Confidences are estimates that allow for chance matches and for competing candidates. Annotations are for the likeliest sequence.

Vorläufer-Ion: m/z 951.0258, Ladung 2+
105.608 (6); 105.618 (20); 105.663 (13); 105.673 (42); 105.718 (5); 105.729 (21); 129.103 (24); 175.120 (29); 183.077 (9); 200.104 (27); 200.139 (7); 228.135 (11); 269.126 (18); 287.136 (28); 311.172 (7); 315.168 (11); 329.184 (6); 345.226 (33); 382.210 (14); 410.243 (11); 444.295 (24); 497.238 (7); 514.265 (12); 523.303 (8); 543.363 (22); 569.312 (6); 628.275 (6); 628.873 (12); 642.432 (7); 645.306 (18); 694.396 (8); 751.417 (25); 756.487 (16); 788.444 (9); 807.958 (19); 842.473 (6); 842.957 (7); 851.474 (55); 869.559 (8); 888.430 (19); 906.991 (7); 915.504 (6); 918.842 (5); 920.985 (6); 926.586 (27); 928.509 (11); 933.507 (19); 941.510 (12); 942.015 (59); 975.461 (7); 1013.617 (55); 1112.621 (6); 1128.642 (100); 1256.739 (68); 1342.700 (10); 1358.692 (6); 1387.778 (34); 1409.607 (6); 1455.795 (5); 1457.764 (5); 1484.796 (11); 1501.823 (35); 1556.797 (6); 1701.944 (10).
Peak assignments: 175.120 y1 +R | 345.226 y3 +GL | 444.295 y4 +V | 543.363 y5 +V | 642.432 y6 +V | 869.559 y8 +LN | 926.586 y9 +G | 1013.617 y10 +S | 1128.642 y11 +D | 1256.739 y12 +K | 628.873 y12^2 | 1387.778 y13 +M | 694.396 y13^2 | 1501.823 y14 +N | 751.417 y14^2 | 807.958 y15^2 +L | 1701.944 y16 +S | 851.474 y16^2 | 915.504 y17^2 +Q | 200.104 b2 +AQ | 287.136 b3 +S | 514.265 b5 +LN | 645.306 b6 +M | 888.430 b8 +KD | 975.461 b9 +S | 1358.692 b13 | 1484.796 y14-17 | 842.473 y16-18^2 | 842.957 y16-17^2 | 906.991 y17-17^2 | 183.077 b2-17 | 269.126 b3-18 | 382.210 b4-18 | 497.238 b5-17 | 628.275 b6-17 | 942.015 p-18^2 | 200.139 internal LN-28 | 228.135 internal LN | 311.172 internal QSL-18 | 315.168 internal SLN | 329.184 internal QSL
Match: AQSLNMKDSGLNVVVGLR
Certainty: very strong
Modifications: none; Theoretical neutral mass: 1900.0200 Da; Share of listed intensity explained: 76%; Bonds covered: 15 of 17; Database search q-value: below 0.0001

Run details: The study's record names Nitratidesulfovibrio vulgaris str. Hildenborough and Methanococcus maripaludis S2. The protease used was trypsin. Instrument: Orbitrap Exploris 480 (fragmentation by HCD).